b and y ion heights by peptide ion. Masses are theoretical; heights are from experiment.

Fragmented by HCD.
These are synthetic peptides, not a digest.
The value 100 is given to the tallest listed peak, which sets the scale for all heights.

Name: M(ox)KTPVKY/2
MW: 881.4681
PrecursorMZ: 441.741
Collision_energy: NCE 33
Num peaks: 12
182.08 68 y1+
276.14 100 b2+
310.18 98 y2+
351.20 6 b6++
377.19 73 b3+
409.24 9 y3+
474.24 10 b4+
506.30 46 y4+
573.31 54 b5+
607.34 48 y5+
701.40 3 b6+
735.44 7 y6+

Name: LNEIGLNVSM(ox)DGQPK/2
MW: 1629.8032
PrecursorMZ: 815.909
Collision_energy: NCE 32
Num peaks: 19
147.11 6 y1+
228.13 62 b2+
244.17 38 y2+
357.18 100 b3+
429.25 21 y4+
470.26 7 b4+
527.28 9 b5+
544.27 8 y5+
637.82 3 y12++
691.31 7 y6+
754.41 1 b7+
778.34 47 y7+
853.48 4 b8+
877.41 18 y8+
991.45 38 y9+
1104.54 13 y10+
1161.56 66 y11+
1274.64 13 y12+
1403.68 4 y13+

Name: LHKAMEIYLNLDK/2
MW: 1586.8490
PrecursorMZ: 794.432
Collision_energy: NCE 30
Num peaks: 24
147.11 7 y1+
251.15 100 b2+
262.14 16 y2+
375.22 8 y3+
379.25 14 b3+
450.28 27 b4+
489.27 16 y4+
493.76 4 b8++
581.32 6 b5+
602.35 7 y5+
607.32 7 b10++
669.36 25 y11++
710.37 7 b6+
721.38 5 b12++
737.89 30 y12++
765.41 18 y6+
823.45 6 b7+
878.50 11 y7+
1007.54 11 y8+
1099.60 6 b9+
1138.58 25 y9+
1209.62 52 y10+
1213.64 4 b10+
1337.71 61 y11+

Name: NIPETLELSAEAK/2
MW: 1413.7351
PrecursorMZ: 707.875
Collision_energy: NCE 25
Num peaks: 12
147.11 1 y1+
218.15 2 y2+
228.13 10 b2+
505.26 2 y5+
594.31 100 y11++
618.35 2 y6+
650.85 1 y12++
747.39 3 y7+
860.47 3 y8+
961.52 8 y9+
1090.56 2 y10+
1187.62 47 y11+

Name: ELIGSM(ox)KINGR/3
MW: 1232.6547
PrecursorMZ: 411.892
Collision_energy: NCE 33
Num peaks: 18
173.60 5 y3++
175.12 66 y1+
232.14 36 y2+
243.13 9 b2+
294.18 9 y5++
346.18 90 y3+
356.22 33 b3+
367.70 15 y6++
411.22 18 y7++
413.24 36 b4+
439.73 67 y8++
459.27 83 y4+
496.27 17 y9++
500.27 100 b5+
587.36 53 y5+
647.31 47 b6+
775.40 5 b7+
878.45 5 y8+

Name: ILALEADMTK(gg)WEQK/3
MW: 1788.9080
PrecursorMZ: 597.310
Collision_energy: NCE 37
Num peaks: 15
147.11 37 y1+
227.18 89 b2+
275.17 26 y2+
298.21 37 b3+
404.21 30 y3+
467.24 8 y6++
590.29 100 y4+
625.80 6 y9++
690.32 6 y10++
832.43 56 y5+
933.48 69 y6+
1064.52 42 y7+
1179.55 50 y8+
1250.58 59 y9+
1379.63 31 y10+

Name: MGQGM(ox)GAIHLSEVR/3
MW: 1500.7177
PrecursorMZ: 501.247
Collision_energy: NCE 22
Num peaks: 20
175.12 1 y1+
189.07 10 b2+
274.19 9 y2+
317.13 9 b3+
370.71 7 y6++
374.15 2 b4+
427.25 2 y7++
450.20 7 b9++
462.77 1 y8++
490.26 7 y4+
491.28 13 y9++
506.74 3 b10++
564.80 7 y10++
593.31 71 y11++
603.35 7 y5+
614.78 6 b12++
657.34 19 y12++
685.85 100 y13++
740.40 5 y6+
853.49 1 y7+

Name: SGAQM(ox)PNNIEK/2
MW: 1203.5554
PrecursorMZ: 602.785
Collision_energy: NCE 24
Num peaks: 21
145.06 4 b2+
147.11 10 y1+
216.10 12 b3+
276.16 13 y2+
344.16 19 b4+
357.69 2 y6++
389.24 5 y3+
431.21 2 y7++
491.19 38 b5+
495.24 24 y8++
503.28 3 y4+
530.76 17 y9++
559.27 5 y10++
617.33 2 y5+
702.29 1 b7+
714.38 100 y6+
816.33 2 b8+
861.41 34 y7+
929.41 6 b9+
989.47 5 y8+
1058.46 5 b10+

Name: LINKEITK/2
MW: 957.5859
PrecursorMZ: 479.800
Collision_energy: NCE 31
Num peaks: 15
147.11 14 y1+
227.18 17 b2+
248.16 11 y2+
341.22 3 b3+
361.24 9 y3+
366.72 12 y6++
423.26 21 y7++
469.31 2 b4+
490.29 14 y4+
598.36 10 b5+
618.38 16 y5+
711.44 6 b6+
732.43 100 y6+
812.49 1 b7+
845.51 20 y7+

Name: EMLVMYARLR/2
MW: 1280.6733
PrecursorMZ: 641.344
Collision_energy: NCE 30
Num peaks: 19
175.12 76 y1+
261.09 100 b2+
288.20 16 y2+
339.71 2 y5++
374.17 65 b3+
405.23 13 y6++
444.30 3 y3+
454.76 19 y7++
473.24 17 b4+
511.30 38 y8++
515.34 11 y4+
576.82 69 y9++
604.28 4 b5+
678.40 30 y5+
809.45 46 y6+
908.51 31 y7+
994.48 19 b8+
1021.60 10 y8+
1107.57 18 b9+